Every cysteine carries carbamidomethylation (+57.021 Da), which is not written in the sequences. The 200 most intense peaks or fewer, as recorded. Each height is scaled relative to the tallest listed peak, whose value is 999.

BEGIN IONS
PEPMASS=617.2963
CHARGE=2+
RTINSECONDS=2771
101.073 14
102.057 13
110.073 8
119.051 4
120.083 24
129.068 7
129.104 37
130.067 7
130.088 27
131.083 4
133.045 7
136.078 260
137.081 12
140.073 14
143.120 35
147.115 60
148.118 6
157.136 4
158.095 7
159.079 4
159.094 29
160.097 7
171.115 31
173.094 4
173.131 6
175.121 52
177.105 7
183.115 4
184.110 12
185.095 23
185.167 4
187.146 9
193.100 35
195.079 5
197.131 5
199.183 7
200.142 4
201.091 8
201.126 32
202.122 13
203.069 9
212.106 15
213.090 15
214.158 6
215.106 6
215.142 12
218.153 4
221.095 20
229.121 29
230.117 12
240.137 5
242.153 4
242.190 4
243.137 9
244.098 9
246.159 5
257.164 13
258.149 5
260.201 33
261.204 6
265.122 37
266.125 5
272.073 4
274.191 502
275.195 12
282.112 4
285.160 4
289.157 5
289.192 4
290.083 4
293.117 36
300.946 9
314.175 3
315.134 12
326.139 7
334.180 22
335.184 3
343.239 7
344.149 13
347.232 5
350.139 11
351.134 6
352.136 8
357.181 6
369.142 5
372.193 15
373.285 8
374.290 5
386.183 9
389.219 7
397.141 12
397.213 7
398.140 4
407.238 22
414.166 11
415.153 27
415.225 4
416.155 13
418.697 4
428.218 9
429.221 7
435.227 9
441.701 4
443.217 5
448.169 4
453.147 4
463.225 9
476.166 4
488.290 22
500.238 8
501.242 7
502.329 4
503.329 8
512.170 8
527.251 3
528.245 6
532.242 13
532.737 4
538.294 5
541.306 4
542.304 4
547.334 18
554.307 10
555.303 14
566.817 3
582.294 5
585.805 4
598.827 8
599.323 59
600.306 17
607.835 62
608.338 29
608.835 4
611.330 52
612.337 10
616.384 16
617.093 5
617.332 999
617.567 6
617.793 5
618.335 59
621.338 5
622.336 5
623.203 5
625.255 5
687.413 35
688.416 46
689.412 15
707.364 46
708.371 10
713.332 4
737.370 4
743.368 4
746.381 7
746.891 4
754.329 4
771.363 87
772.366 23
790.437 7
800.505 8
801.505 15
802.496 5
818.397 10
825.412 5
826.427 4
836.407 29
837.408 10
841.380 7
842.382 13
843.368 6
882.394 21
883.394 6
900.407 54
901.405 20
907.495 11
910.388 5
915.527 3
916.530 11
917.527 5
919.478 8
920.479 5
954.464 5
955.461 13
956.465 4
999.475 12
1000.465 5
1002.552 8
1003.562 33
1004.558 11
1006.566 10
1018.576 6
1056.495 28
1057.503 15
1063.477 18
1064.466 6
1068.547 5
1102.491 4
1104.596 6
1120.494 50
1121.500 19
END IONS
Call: LGYECGFM[+15.9949]IK, probability 99%
Calculated monoisotopic mass: 1232.5570 Da | Mass error: +17.1 ppm | Bonds covered: 9 of 9 | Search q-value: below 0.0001 | Protein: Translation initiation factor IF-2 (infB, A0A5F0MBC6) | Location: 773-782
Identified fragments:
imm E	102.057
imm F	120.083
y1-H2O	129.104
y1-NH3	130.088
imm C(cam)	133.045
imm Y	136.078
imm Y M+1	137.081
a2	143.120
y1	147.115
y1 M+1	148.118
b2	171.115
y2-H2O	242.190
y2	260.201
y2 M+1	261.204
b3	334.180
b3 M+1	335.184
y3-CH4SO	343.239
internal GYE	350.139
internal GFM[+15.9949]	352.136
y6^2	386.183
y3	407.238
a4	435.227
y7-H2O^2	441.701
internal YEC	453.147
b4	463.225
y8-CH4SO^2	500.238
internal CGFM[+15.9949]	512.170
y8^2	532.242
y5-CH4SO	547.334
y4	554.307
y5	611.330
y5 M+1	612.337
y6-CH4SO	707.364
y6-CH4SO M+1	708.371
y6-NH3	754.329
y6	771.363
y6 M+1	772.366
y7-CH4SO	836.407
y7-CH4SO M+1	837.408
y7-H2O	882.394
y7-H2O M+1	883.394
y7	900.407
y7 M+1	901.405
b8-CH4SO	910.388
y8-CH4SO	999.475
y9-CH4SO	1056.495
y9-CH4SO M+1	1057.503
y8	1063.477
y9-H2O	1102.491
y9	1120.494
y9 M+1	1121.500
Probable second peptide in the scan: QTSDIANELIK [z=2] - b2 230.117, y3 373.285, y4 502.329, y6 687.413, y8 915.527

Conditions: Sample details: material: bacterial cells; medium: meat simulation medium; time: exponential growth phase. The protein sample was treated with trypsin for digestion. The mass spectrometer used was Q Exactive HF-X, with HCD as the fragmentation method.